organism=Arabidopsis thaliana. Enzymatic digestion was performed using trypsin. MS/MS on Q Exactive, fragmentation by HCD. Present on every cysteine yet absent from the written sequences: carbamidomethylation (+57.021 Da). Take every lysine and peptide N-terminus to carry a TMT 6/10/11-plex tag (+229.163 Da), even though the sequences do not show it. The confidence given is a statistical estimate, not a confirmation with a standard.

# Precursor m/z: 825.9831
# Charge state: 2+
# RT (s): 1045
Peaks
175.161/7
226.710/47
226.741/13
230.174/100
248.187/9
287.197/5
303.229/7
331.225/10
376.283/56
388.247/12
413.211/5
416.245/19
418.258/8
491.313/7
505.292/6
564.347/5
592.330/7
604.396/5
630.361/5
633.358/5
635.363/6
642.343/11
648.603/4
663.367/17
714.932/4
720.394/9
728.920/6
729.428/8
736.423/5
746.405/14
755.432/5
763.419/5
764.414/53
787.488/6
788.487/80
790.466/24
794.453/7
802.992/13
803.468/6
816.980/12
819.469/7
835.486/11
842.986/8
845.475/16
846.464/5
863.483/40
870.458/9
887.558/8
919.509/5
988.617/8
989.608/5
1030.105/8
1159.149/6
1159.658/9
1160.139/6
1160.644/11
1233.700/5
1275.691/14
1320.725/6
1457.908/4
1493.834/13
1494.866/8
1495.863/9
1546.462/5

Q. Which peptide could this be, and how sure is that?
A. TSSSATVPSLDK
Confidence in the match: 99%

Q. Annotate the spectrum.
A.
230.174  whole tag
788.487  y5
376.283  y1
764.414  b6
863.483  b7
663.367  b5
845.475  b7-H2O
1275.691  b11
746.405  b6-H2O
816.980  prec-H2O^2+
835.486  a7
331.225  b1
988.617  y7
887.558  y6
418.258  b2
491.313  y2
592.330  b4
303.229  a1
635.363  a5
505.292  b3
413.211  int PSLD
846.464  b7-H2O 13C
736.423  a6
604.396  y3
989.608  y7 13C

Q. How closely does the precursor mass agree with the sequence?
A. Error in ppm: +16.6 (calculated m/z 825.9694).